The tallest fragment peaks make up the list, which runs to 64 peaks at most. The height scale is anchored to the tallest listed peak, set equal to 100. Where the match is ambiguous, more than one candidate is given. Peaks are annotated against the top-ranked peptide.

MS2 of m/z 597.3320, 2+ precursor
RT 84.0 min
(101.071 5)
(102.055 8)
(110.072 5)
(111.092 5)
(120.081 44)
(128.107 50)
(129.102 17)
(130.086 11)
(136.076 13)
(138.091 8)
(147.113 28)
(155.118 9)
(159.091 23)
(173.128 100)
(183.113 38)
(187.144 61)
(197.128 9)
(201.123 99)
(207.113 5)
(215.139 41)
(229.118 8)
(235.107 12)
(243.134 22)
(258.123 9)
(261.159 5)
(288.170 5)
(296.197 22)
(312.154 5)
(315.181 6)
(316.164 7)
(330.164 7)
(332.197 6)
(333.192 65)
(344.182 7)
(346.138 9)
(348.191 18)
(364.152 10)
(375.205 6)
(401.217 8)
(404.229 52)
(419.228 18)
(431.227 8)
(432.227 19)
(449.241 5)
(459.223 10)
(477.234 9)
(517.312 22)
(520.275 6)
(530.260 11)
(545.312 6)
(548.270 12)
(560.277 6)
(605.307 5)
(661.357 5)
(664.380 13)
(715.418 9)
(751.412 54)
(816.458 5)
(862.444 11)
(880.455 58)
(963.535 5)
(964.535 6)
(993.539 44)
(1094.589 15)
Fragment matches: imm E at 102.055; imm F at 120.081; y1-H2O+ at 129.102; y1-NH3+ at 130.086; y1+ at 147.113; imm W at 159.091; a2+ at 173.128; b2-H2O+ at 183.113; internal TL-CO at 187.144; internal TL-H2O at 197.128; b2+ at 201.123; internal SF-CO at 207.113; internal TL at 215.139; internal SF at 235.107; internal LE at 243.134; internal AW at 258.123; internal FL at 261.159; b3-H2O+ at 296.197; internal LES-H2O at 312.154; y2-H2O+ at 315.181; y2-NH3+ at 316.164; internal LES at 330.164; internal FLA at 332.197; y2+ at 333.192; internal TLE at 344.182; internal ESF-H2O at 346.138; internal SFL at 348.191; internal ESF at 364.152; y3+ at 404.229; internal SFLA at 419.228; internal LESF at 477.234; y4+ at 517.312; y5+ at 664.380; y6+ at 751.412; y7-H2O+ at 862.444; y7+ at 880.455; y8+ at 993.539; y9+ at 1094.589
Proposed sequence: VTLESFLAWK
Estimated confidence: very high
Not ruled out: none found
PTMs: none | Molecular formula: C58H88N12O15 | Bonds covered: 9 of 9 | Measured neutral mass: 1192.649 Da | Order taken from the database: none

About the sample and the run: organism=Drosophila melanogaster. Peptides were generated by digestion with trypsin. Precursors were fragmented using HCD; instrument: Q Exactive.